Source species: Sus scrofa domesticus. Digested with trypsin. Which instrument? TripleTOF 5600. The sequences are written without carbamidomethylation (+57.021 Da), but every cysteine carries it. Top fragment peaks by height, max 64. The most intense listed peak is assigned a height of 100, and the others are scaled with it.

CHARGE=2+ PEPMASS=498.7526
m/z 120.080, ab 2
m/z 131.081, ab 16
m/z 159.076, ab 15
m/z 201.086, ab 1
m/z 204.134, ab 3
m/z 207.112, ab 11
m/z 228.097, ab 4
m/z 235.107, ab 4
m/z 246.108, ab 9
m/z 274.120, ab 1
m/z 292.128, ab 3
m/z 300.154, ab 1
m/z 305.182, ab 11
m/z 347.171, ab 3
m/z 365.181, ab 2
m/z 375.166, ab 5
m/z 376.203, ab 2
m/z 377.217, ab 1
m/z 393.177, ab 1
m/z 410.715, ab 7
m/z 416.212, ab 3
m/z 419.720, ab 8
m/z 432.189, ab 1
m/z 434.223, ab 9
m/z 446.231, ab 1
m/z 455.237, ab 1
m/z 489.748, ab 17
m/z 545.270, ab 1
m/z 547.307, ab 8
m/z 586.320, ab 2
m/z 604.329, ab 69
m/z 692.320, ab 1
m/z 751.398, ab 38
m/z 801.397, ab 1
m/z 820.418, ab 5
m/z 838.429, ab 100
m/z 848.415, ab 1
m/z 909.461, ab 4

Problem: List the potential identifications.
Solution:
  SASFGLETGK 99%

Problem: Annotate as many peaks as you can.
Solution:
204.134 y2
305.182 y3
434.223 y4
547.307 y5
604.329 y6
751.398 y7
376.203 y7²⁺
838.429 y8
419.720 y8²⁺
909.461 y9
455.237 y9²⁺
159.076 b2
246.108 b3
393.177 b4
692.320 b7
416.212 y4-H2O
586.320 y6-H2O
820.418 y8-H2O
410.715 y8-H2O²⁺
446.231 y9-H2O²⁺
228.097 b3-H2O
375.166 b4-H2O
432.189 b5-H2O
545.270 b6-H2O
131.081 a2
365.181 a4
489.748 prec-H2O²⁺
207.112 SF-CO internal
235.107 SF internal
274.120 SFG-H2O internal
292.128 SFG internal
300.154 GLE internal
120.080 immonium F